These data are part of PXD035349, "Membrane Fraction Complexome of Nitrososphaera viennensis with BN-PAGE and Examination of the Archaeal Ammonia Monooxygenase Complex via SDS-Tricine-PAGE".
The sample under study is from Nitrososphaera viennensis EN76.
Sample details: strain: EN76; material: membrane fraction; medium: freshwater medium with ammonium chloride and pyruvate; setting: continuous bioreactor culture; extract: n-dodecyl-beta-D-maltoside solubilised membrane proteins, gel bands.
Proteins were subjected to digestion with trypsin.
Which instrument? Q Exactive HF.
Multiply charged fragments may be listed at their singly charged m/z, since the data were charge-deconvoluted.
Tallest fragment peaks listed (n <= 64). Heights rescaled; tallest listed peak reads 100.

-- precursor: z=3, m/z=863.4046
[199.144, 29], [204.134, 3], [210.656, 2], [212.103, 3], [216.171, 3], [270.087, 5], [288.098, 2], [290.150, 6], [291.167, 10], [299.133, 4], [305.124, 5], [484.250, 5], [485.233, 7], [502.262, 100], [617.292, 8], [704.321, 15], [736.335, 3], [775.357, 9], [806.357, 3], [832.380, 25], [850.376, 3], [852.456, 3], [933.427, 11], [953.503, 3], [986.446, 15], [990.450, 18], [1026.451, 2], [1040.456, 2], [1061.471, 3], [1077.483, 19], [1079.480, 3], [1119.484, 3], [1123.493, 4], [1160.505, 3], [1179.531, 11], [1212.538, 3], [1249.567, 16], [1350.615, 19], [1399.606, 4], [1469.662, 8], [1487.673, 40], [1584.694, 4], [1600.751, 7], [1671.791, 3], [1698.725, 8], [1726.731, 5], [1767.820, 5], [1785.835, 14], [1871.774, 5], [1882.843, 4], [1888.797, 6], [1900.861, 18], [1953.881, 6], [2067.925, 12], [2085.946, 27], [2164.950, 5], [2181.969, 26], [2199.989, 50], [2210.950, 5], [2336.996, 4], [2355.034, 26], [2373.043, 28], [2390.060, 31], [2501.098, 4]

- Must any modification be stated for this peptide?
  Yes. To report: oxidation to kynurenine on W3.

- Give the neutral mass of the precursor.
  2587.192 Da, calculated as (m/z − 1.00728) × 3.

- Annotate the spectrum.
  204.134 -> y2+, 291.167 -> y3+, 502.262 -> y5+, 617.292 -> y6+, 704.321 -> y7+, 775.357 -> y8+, 832.380 -> y9+, 933.427 -> y10+, 990.450 -> y11+, 1077.483 -> y12+, 1249.567 -> y14+, 1350.615 -> y15+, 1487.673 -> y16+, 1600.751 -> y17+, 1671.791 -> y18+, 1785.835 -> y19+, 1900.861 -> y20+, 2085.946 -> y22+, 2199.989 -> y23+, 2390.060 -> y24+, 199.144 -> b2+, 484.250 -> y5-H2O+, 485.233 -> y5-NH3+, 1469.662 -> y16-H2O+, 1767.820 -> y19-H2O+, 1882.843 -> y20-H2O+, 2067.925 -> y22-H2O+, 2181.969 -> y23-H2O+, 2373.043 -> y24-NH3+, 1212.538 -> b25-H2O++, 212.103 -> int(PN), 290.150 -> int(VW(+3.99)), 299.133 -> int(PNS), 305.124 -> int(W(+3.99)N)

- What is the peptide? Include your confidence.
  VVW(+3.99)NNADNAIHTATSGTGASDPNSGK (0.85); or something else (0.15)